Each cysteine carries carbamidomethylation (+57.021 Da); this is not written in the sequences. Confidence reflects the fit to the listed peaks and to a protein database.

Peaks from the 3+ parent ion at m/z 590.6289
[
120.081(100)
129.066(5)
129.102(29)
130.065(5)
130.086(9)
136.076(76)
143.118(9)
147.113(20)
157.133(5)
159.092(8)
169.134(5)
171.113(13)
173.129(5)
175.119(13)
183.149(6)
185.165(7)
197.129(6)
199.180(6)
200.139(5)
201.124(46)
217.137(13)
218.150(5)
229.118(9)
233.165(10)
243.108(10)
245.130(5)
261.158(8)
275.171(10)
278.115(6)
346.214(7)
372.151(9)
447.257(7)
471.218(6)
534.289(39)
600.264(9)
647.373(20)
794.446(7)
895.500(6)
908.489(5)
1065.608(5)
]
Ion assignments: imm. F = 120.081, internal-AG = 129.066, y1-H2O = 129.102, y1-NH3 = 130.086, imm. Y = 136.076, y1 = 147.113, y2-H2O = 200.139, a2 = 201.124, y2 = 218.150, b2 = 229.118, internal-FL-CO = 233.165, internal-NQ = 243.108, internal-FL = 261.158, y3 = 275.171, internal-YN = 278.115, internal-NQE = 372.151, y5 = 447.257, b4 = 471.218, y6 = 534.289, b5 = 600.264, y7 = 647.373, y8 = 794.446, y9 = 908.489
Proposed sequence: DINQEVYNFLSTAGAK
Chance of being right: 99%
Modifications: none; Molecular formula: C78H120N20O27; Calculated mass: 1768.8632 Da; Explained intensity: 78%; Bonds covered: 11 of 15; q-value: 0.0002; Species: Gallus gallus; Neutral mass: 1768.865 Da

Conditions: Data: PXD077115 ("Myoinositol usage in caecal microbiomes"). Source species: Gallus gallus. Culture cell pellets washed in PBS, lysed in SDS buffer, SDS-PAGE with in-gel trypsin digestion, C18 stage-tip cleanup; label-free LC-MS/MS on Orbitrap; protein-SIP analysis with Sipros4. The sample: material: enrichment culture cell pellet from caecal digesta; treatment: 13C-labelled myo-inositol, 1 mM; dose: 1 mM; time: 8 hour incubation; medium: anaerobic minimal medium, 39 °C. Digestion: trypsin. Instrument: Q Exactive HF (fragmentation by HCD).